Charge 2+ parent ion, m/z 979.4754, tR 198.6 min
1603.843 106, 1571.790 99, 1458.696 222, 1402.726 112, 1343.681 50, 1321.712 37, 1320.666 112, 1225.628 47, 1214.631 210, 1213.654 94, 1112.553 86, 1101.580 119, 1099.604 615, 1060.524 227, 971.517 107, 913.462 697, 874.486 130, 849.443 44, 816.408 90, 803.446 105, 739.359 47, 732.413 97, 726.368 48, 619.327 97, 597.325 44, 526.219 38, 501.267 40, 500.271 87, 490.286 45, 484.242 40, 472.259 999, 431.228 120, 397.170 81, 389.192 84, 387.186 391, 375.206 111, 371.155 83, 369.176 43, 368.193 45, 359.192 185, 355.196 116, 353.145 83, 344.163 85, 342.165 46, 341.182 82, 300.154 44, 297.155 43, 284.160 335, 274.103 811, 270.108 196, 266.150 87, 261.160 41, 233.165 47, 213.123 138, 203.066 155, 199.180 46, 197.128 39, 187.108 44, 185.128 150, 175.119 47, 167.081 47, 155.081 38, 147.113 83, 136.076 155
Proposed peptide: SDALIDEDPQAALEELTK
ID confidence: 0.90
Chemical formula: C83H136N20O34 | Monoisotopic mass: 1956.9528 Da | Error: -8.4 ppm | From protein: Protein SGT1 homolog (SUGT1, Q9Y2Z0) | Protein positions: 19-36 | Measured neutral mass: 1956.936 Da
Matched peaks:
mz,ion
274.10,b3
1099.60,y10
387.19,b4
1458.70,y13
1214.63,y11
359.19,a4
203.07,b2
874.49,y8
803.45,y7
1571.79,y14
619.33,y5
732.41,y6
500.27,b5
147.11,y1
368.19,internal PQAA
490.29,y4
300.15,internal DAL
297.16,internal PQA
369.18,b4-H2O

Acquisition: The material is from Homo sapiens. Experimental condition: material: colon mucosa biopsy; clinical group: rheumatoid arthritis, gastrointestinal healthy; method: label-free LC-MS/MS, Q Exactive Plus, positive DDA. Fragmentation was carried out by HCD.